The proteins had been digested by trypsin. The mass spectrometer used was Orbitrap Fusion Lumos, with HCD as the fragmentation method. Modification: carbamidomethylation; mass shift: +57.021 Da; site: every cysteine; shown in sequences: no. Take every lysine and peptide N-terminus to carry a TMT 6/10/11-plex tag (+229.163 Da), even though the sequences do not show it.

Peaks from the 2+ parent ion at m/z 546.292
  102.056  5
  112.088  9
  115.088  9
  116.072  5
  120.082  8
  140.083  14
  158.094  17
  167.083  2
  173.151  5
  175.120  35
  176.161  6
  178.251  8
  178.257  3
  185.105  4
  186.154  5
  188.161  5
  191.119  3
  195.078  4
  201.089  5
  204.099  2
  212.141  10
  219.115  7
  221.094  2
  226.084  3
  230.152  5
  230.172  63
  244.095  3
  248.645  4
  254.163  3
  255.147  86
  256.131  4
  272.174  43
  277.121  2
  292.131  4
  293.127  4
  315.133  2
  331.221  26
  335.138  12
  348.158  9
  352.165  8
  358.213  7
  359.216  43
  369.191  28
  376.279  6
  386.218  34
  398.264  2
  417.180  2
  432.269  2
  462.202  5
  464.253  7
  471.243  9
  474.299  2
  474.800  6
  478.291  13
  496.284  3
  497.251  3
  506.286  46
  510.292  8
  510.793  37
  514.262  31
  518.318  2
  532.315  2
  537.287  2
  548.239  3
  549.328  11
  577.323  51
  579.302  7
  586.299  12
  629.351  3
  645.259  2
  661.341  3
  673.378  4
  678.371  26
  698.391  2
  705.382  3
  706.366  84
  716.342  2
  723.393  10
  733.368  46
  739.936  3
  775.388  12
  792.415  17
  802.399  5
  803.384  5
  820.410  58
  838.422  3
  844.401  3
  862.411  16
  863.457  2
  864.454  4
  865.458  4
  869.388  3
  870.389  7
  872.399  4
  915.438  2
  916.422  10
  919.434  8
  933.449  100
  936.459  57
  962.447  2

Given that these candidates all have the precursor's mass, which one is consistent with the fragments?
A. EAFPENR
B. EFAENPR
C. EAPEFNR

EFAENPR, choice B. Ion matches (b and y): 4 for A, 10 for B and 3 for C.

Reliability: confident
Fragment matches:
- y1, 175.120
- y2, 272.174
- y3, 386.218
- y5, 586.299
- y6, 733.368
- b1, 359.216
- b2, 506.286
- b3, 577.323
- b4, 706.366
- b5, 820.410
- y1-NH3, 158.094
- y2-H2O, 254.163
- y2-NH3, 255.147
- y3-NH3, 369.191
- y4-H2O, 497.251
- y6-NH3, 716.342
- b5-H2O, 802.399
- b5-NH3, 803.384
- a1, 331.221
- a2, 478.291
- a3, 549.328
- a4, 678.371
- a5, 792.415
- parent-H2O++, 537.287
- int. FA-CO, 191.119
- int. AE, 201.089
- int. FA, 219.115
- int. EN-H2O, 226.084
- int. EN, 244.095
- int. AEN, 315.133
- int. FAE, 348.158
- int. FAEN, 462.202
- Imm-E, 102.056
- Imm-R-NH3, 112.088
- Imm-F, 120.082
- tag ion, 230.172